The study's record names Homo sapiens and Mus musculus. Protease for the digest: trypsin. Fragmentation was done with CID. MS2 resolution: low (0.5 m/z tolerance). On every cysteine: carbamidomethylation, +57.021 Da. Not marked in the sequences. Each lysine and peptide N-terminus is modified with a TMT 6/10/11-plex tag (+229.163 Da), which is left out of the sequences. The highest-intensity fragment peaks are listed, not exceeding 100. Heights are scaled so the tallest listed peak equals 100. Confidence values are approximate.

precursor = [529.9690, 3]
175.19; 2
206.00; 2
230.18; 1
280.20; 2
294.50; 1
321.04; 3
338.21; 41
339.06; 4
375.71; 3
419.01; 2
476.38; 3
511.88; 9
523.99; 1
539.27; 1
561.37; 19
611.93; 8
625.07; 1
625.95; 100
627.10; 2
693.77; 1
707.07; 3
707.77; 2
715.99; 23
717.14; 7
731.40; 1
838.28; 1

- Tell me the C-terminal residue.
  Arginine [R].

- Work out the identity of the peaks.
  321.04 (y2-NH3); 338.21 (y2); 375.71 (b2++); 476.38 (b5++); 561.37 (b7++); 625.95 (b8++); 707.77 (b9++)

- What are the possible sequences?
  #1 KYSGGVAEYR	0.99

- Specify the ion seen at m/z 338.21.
  The ion observed at m/z 338.21 is y2. It represents the last 2 residues (YR), charge 1+.

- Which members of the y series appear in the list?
  y2.

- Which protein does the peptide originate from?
  GMP reductase 2 (Gmpr2, Q99L27, Mus musculus), residues 277 to 286.

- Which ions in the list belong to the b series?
  b2, b5, b7, b8 and b9.